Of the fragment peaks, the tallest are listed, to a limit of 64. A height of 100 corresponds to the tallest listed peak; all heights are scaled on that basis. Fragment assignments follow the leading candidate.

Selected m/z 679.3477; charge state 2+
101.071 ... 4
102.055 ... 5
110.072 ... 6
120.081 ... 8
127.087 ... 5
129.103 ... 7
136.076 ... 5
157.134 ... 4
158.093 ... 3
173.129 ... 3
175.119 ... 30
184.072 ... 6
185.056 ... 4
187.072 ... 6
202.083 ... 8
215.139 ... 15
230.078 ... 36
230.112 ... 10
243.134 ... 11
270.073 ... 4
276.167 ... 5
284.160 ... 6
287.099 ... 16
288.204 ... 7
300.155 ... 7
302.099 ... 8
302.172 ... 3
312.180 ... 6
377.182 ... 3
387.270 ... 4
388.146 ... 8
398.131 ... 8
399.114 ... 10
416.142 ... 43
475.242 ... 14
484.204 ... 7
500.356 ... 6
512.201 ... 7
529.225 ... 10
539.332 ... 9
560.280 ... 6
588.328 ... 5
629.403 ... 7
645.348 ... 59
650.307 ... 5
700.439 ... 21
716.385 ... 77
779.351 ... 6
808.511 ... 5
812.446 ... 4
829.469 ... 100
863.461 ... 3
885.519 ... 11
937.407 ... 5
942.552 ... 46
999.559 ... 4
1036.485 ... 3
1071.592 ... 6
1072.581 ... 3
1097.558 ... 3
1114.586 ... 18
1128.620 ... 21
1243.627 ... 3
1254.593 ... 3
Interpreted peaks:
y1 +R	175.119
y2 +H	312.180
y3 +Y	475.242
y4 +I	588.328
y5 +G	645.348
y6 +A	716.385
y7 +L	829.469
y8 +I	942.552
y9 +E	1071.592
y10 +G	1128.620
b2 +ND	230.078
b3 +G	287.099
b4 +E	416.142
b5 +I	529.225
y1-NH3	158.093
y7-NH3	812.446
b3-NH3	270.073
b4-H2O	398.131
b4-NH3	399.114
b5-NH3	512.201
a2	202.083
a4	388.146
int GE	187.072
int EI-CO	215.139
int EI	243.134
int GEI	300.155
int DGE	302.099
immonium E	102.055
immonium H	110.072
immonium Y	136.076
Proposed sequence: NDGEILAGIYHR - secure
Mods: none
Precursor mass error: +1.6 ppm
Explained intensity: 74%
Backbone bonds with an ion: 10 of 11
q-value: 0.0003
Observed mass: 1356.681 Da

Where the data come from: Source species: Enterobacter cloacae. Digestion of the proteins employed trypsin. Instrument = Q Exactive Plus. Note that fragments of known charge are reported as if singly charged.